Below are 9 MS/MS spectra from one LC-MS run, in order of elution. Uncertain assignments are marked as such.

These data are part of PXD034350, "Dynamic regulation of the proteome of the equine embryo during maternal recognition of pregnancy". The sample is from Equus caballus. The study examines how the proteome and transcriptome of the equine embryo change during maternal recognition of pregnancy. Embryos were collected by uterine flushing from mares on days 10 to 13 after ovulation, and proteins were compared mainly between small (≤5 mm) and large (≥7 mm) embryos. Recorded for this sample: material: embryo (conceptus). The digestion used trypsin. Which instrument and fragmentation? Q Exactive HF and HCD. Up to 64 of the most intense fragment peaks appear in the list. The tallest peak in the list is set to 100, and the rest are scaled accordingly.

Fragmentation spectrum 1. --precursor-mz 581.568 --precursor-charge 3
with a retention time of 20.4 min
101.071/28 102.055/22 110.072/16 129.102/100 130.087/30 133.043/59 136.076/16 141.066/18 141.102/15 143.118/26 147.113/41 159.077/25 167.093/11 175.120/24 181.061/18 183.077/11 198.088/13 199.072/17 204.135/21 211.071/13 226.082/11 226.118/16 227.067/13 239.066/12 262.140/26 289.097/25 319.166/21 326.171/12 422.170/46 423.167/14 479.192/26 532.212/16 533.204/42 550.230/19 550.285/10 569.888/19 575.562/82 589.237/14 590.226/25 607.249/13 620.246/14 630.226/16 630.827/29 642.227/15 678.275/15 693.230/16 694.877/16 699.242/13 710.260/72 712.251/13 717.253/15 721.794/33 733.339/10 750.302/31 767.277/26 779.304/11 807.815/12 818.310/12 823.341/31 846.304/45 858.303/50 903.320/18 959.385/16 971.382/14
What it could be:
1. QDSC[+57.0215]RSE[+57.0215]LC[+57.0215]QC[+57.0215]DK (more likely than not, 65%)
Peak assignments: 101.071: a1, 129.102: y1-H2O, 130.087: y1-NH3, 133.043: immonium C(cam), 147.113: y1, 226.082: b2-H2O, 227.067: b2-NH3, 262.140: y2, 422.170: y3, 532.212: y4-H2O, 533.204: y4-NH3, 550.230: y4, 575.562: parent-H2O(3+), 630.226: b5-NH3, 693.230: y5-NH3, 710.260: y5, 717.253: b6-NH3, 750.302: y11(2+), 807.815: y12(2+), 823.341: y6, 903.320: b7-NH3

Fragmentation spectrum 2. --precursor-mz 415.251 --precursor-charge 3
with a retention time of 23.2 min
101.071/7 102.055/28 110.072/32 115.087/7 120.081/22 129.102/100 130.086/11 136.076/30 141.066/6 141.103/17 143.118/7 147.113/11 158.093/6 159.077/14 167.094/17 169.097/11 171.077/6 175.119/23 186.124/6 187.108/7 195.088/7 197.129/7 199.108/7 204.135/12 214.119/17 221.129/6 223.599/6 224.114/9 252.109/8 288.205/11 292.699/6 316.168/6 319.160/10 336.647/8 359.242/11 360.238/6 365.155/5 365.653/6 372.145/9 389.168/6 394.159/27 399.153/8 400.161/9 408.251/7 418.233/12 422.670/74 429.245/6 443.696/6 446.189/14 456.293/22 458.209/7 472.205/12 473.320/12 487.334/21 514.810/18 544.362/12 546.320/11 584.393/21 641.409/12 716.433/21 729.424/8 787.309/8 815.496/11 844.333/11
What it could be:
1. SKGGVVGIKVD[+57.0215]K (more likely than not, 70%)
Peak assignments: 129.102: y1-H2O, 130.086: y1-NH3, 147.113: y1, 199.108: b2-NH3, 319.160: y2, 408.251: y7(2+), 418.233: y3, 429.245: b5, 514.810: y10(2+), 546.320: y4, 641.409: y5-H2O, 716.433: y6, 815.496: y7

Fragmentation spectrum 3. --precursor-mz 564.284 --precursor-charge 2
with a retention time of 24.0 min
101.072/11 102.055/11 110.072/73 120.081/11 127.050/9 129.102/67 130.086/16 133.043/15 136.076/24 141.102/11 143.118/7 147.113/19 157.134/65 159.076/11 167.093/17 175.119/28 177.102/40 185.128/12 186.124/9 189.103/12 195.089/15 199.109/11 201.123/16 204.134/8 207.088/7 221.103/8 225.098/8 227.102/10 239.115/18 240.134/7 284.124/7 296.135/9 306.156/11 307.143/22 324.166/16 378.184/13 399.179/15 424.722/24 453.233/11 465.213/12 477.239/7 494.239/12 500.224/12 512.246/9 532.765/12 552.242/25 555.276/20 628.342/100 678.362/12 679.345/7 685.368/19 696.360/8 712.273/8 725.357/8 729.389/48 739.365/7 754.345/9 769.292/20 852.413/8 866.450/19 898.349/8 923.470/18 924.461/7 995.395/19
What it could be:
1. [+57.0215]-FGHTPVQER (more likely than not, 80%)
2. FGH[+57.0215]TPVQER (less likely, 5%)
The site of the modification is ambiguous.
Peak assignments, assuming the first: 101.072: immonium Q, 102.055: immonium E, 110.072: immonium H, 120.081: immonium F, 175.119: y1, 177.102: a1, 296.135: GHT internal, 399.179: b3, 424.722: y7-H2O(2+), 453.233: y8-H2O(2+), 500.224: b4, 555.276: parent-H2O(2+), 628.342: y5, 729.389: y6, 866.450: y7, 923.470: y8

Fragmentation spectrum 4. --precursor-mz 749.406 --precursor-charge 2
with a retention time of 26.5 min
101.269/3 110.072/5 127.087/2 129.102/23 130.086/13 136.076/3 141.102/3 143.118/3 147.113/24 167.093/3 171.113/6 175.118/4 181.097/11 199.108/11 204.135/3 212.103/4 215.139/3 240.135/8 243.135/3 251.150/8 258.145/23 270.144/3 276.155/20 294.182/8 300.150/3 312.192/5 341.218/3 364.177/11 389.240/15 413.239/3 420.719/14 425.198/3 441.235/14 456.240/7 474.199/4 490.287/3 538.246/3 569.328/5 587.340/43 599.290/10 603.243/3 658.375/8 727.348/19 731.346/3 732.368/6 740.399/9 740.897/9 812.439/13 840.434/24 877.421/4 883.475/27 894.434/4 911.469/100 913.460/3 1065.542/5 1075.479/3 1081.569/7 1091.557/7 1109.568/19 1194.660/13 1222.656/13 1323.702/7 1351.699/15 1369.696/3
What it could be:
1. RQQE[+57.0215]QLAPTLEK (about even, 45%)
2. [+57.0215]-RQQEQLAPTLEK (less likely, 20%)
The site of the modification is ambiguous.
Peak assignments, assuming the first: 129.102: y1-H2O, 130.086: y1-NH3, 147.113: y1, 171.113: PT-CO internal, 181.097: PT-H2O internal, 199.108: PT internal, 215.139: TL internal, 243.135: LE internal, 258.145: y2-H2O, 270.144: APT internal, 276.155: y2, 294.182: PTL-H2O internal, 312.192: PTL internal, 389.240: y3, 420.719: b6(2+), 441.235: PTLE internal, 456.240: b7(2+), 490.287: y4, 569.328: y5-H2O, 587.340: y5, 599.290: b4, 658.375: y6, 727.348: b5, 740.399: parent-H2O(2+), 740.897: parent-NH3(2+), 812.439: a6, 840.434: b6, 883.475: a7, 894.434: b7-NH3, 911.469: b7, 1081.569: a9, 1091.557: b9-H2O, 1109.568: b9, 1194.660: a10, 1222.656: b10, 1323.702: y11-H2O, 1351.699: b11

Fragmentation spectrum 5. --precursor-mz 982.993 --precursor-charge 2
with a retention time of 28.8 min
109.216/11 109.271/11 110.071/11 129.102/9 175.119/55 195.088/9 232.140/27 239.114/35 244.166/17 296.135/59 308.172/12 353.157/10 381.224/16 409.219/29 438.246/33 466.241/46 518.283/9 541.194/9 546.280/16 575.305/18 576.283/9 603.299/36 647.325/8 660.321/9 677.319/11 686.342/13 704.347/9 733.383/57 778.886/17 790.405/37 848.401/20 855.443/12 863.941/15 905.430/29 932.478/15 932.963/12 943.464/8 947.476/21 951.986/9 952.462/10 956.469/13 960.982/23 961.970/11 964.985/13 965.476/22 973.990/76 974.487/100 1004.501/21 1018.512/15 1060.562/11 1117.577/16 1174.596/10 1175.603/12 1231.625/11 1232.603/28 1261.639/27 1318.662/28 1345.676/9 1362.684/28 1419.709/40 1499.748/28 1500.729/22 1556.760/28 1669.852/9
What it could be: not identified

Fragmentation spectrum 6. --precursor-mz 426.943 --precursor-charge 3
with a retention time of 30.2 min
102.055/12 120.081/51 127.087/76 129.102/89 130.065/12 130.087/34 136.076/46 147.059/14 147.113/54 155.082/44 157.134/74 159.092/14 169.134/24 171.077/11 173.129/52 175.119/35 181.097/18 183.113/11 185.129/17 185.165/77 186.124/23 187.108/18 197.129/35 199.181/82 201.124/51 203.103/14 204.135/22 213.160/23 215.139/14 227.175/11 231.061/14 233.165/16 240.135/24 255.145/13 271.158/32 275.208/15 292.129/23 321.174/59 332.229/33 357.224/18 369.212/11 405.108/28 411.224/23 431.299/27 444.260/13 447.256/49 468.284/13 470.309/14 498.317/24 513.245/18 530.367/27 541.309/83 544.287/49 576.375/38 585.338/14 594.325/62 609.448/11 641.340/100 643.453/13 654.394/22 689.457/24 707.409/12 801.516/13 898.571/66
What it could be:
1. LIGPPSAIVVK[+57.0215]K (more likely than not, 70%)
Peak assignments: 129.102: y1-H2O, 130.087: y1-NH3, 147.113: y1, 199.181: a2, 227.175: b2, 332.229: y2, 431.299: y3, 498.317: y9(2+), 530.367: y4, 643.453: y5, 801.516: y7, 898.571: y8

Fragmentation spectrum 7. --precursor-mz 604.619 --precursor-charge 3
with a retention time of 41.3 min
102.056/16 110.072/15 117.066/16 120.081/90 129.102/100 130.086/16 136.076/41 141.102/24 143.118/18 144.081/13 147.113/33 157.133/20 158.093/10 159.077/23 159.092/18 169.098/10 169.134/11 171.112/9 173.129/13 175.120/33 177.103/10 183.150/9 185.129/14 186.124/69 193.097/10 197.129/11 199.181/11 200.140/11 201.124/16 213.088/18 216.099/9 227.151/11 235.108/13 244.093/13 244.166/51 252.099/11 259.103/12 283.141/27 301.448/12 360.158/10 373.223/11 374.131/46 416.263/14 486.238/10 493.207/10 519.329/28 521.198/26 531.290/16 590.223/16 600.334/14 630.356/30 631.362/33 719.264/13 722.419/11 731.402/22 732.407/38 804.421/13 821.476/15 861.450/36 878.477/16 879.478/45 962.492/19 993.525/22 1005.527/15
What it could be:
1. [+57.0215]-SNDFSEITGGFDQLPK (more likely than not, 75%)
Peak assignments: 102.056: immonium E, 117.066: a1, 120.081: immonium F, 129.102: y1-H2O, 130.086: y1-NH3, 147.113: y1, 216.099: TGG internal, 244.166: y2, 259.103: b2, 374.131: b3, 493.207: a4, 521.198: b4, 590.223: b5-H2O, 600.334: y5, 719.264: b6-H2O, 804.421: y7, 861.450: y8, 962.492: y9

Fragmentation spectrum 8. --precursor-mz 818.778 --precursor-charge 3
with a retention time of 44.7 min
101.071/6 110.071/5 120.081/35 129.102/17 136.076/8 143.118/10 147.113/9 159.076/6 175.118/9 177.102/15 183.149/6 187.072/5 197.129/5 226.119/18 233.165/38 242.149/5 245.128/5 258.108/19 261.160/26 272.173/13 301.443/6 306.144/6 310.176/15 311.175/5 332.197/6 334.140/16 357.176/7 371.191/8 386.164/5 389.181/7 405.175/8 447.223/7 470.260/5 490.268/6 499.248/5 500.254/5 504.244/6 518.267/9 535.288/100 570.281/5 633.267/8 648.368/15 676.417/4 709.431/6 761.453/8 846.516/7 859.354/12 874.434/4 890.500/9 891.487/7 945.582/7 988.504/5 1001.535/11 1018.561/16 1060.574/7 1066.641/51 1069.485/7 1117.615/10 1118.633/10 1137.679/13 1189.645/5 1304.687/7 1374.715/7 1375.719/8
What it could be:
1. AVVHGIVLGVPVPFPIPEPD[+57.0215]GC[+57.0215]K (less likely, 35%)
Peak assignments: 110.071: immonium H, 120.081: immonium F, 129.102: y1-H2O, 143.118: a2, 147.113: y1, 633.267: y5, 676.417: b7, 846.516: b9, 859.354: y7, 945.582: b10, 1069.485: y9

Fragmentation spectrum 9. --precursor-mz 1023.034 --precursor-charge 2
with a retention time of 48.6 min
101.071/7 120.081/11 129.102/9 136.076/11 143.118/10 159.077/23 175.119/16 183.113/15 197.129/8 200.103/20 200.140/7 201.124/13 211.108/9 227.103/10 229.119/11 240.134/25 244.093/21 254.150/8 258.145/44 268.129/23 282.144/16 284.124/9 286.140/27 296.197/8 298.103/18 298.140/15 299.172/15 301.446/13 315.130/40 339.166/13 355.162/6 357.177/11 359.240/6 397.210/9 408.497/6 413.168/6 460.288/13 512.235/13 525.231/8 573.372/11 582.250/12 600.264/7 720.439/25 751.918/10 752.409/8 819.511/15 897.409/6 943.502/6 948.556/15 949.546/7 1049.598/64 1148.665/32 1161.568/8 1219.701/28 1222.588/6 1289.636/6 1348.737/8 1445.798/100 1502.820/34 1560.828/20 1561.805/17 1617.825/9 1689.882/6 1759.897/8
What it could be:
1. E[+57.0215]VAQDPEAVTEVFLTALR (about even, 55%)
2. [+57.0215]-EVAQDPEAVTEVFLTALR (less likely, 15%)
The site of the modification is ambiguous.
Peak assignments, assuming the first: 101.071: immonium Q, 120.081: immonium F, 159.077: a1, 175.119: y1, 183.113: VT-H2O internal, 200.103: AQ internal, 201.124: VT internal, 211.108: EV-H2O internal, 227.103: PE internal, 229.119: EV internal, 244.093: QD internal, 258.145: a2, 268.129: b2-H2O, 286.140: b2, 298.140: PEA internal, 299.172: VAQ internal, 315.130: AQD internal, 339.166: b3-H2O, 357.177: b3, 359.240: y3, 397.210: PEAV internal, 413.168: DPEA internal, 460.288: y4, 573.372: y5, 582.250: b5-H2O, 600.264: b5, 720.439: y6, 819.511: y7, 948.556: y8, 1049.598: y9, 1148.665: y10, 1219.701: y11, 1348.737: y12, 1445.798: y13, 1560.828: y14